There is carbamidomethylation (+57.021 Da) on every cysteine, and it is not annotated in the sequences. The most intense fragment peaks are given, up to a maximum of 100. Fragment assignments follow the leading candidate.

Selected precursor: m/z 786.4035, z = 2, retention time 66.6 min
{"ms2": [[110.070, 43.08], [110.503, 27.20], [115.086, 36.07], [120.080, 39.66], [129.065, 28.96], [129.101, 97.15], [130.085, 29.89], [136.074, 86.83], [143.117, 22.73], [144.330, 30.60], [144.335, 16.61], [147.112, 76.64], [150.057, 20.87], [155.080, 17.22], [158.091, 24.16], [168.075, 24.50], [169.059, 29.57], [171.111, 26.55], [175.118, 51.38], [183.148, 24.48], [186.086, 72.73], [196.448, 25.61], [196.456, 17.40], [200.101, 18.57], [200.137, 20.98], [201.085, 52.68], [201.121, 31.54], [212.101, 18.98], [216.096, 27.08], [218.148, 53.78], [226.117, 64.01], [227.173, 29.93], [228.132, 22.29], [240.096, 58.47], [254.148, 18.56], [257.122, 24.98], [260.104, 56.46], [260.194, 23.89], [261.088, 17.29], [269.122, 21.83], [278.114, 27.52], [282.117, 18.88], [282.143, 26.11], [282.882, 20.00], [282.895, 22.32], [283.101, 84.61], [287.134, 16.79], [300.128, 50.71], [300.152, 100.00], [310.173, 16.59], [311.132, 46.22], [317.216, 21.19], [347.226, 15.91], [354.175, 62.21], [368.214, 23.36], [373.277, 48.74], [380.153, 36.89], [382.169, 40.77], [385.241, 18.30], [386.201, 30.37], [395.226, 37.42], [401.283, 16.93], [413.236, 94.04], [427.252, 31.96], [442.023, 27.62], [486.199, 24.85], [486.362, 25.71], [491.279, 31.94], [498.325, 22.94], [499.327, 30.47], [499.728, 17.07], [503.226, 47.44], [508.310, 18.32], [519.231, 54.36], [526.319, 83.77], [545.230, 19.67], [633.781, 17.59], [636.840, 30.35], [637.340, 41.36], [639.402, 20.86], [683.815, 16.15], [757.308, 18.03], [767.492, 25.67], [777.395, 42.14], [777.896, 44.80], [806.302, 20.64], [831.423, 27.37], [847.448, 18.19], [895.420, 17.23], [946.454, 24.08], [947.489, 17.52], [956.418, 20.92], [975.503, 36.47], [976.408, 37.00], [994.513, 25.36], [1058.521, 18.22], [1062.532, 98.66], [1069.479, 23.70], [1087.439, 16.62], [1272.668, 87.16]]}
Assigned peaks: 147.112 [y1 +K]; 218.148 [y2 +A]; 317.216 [y3 +V]; 491.279 [y5 +SS]; 847.448 [y8 +NEL]; 975.503 [y9 +Q]; 1062.532 [y10 +S]; 1272.668 [y12 +PL]; 636.840 [y12^2]; 186.086 [b2 +QG]; 300.128 [b3 +N]; 129.101 [y1-H2O]; 130.085 [y1-NH3]; 200.137 [y2-H2O]; 201.121 [y2-NH3]; 168.075 [b2-H2O]; 169.059 [b2-NH3]; 282.117 [b3-H2O]; 283.101 [b3-NH3]; 380.153 [b4-NH3]; 158.091 [a2]; 777.395 [parent-H2O^2]; 269.122 [int(GNP)]; 637.340 [y12^2 iso1]; 777.896 [parent-H2O^2 iso1]
Likeliest peptide: QGNPLSQNELSSVAK
Chance of being right: 99%
PTMs: none; Formula: C65H110N20O25; Theoretical neutral mass: 1570.7951 Da; Error: -1.7 ppm; Bonds covered: 9 of 14; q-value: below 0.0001; Protein: Spastin (SPAST, A0A671U6J8); Protein positions: 495-509; Organism: Sparus aurata; Residues whose order the peaks leave open: Q1-G2, P4-L5, N8-L10

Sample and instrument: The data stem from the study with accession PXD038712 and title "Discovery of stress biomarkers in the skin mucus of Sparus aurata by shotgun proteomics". In terms of species, the sample is from Sparus aurata. Peptides were generated by digestion with trypsin. Acquisition was done on Q Exactive.